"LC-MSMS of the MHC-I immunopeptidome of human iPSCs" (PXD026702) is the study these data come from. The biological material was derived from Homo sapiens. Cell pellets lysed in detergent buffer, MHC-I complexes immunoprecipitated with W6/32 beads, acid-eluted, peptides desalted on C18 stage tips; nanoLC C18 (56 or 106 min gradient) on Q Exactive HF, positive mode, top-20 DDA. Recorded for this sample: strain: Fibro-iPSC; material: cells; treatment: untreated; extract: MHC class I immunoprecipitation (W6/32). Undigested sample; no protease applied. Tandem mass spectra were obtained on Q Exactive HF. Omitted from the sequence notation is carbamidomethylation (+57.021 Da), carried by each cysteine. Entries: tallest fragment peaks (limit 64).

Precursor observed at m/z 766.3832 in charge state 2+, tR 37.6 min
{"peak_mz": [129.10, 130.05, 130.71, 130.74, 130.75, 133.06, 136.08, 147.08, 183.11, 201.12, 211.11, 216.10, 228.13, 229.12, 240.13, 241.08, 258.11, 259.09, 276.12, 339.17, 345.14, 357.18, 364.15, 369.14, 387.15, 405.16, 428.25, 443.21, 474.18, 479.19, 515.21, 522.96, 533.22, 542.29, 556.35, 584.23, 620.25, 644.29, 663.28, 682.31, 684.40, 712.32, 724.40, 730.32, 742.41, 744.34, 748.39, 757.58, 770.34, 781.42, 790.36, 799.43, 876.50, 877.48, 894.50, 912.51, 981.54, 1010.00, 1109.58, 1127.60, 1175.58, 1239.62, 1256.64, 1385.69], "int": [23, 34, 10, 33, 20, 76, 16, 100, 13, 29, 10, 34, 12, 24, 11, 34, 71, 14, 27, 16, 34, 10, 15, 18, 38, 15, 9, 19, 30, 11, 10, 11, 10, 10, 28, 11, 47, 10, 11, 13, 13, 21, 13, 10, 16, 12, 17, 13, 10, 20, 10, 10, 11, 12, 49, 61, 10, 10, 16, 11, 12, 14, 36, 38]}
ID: EVQKGSLGISQEEQ (99%)
Mods: none | Error: -0.5 ppm | Matched intensity: 63% | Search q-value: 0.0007 | Protein's organism: Homo sapiens | Measured neutral mass: 1530.752 Da
Labelled peaks: 147.08 y1; 276.12 y2; 405.16 y3; 533.22 y4; 620.25 y5; 790.36 y7; 1175.58 y11; 229.12 b2; 357.18 b3; 542.29 b5; 742.41 b7; 799.43 b8; 912.51 b9; 1127.60 b11; 1256.64 b12; 1385.69 b13; 130.05 y1-NH3; 258.11 y2-H2O; 259.09 y2-NH3; 387.15 y3-H2O; 515.21 y4-H2O; 211.11 b2-H2O; 339.17 b3-H2O; 724.40 b7-H2O; 781.42 b8-H2O; 894.50 b9-H2O; 981.54 b10-H2O; 1109.58 b11-H2O; 1239.62 b12-NH3; 201.12 a2; 216.10 int. SQ; 228.13 int. VQ; 345.14 int. SQE; 474.18 int. SQEE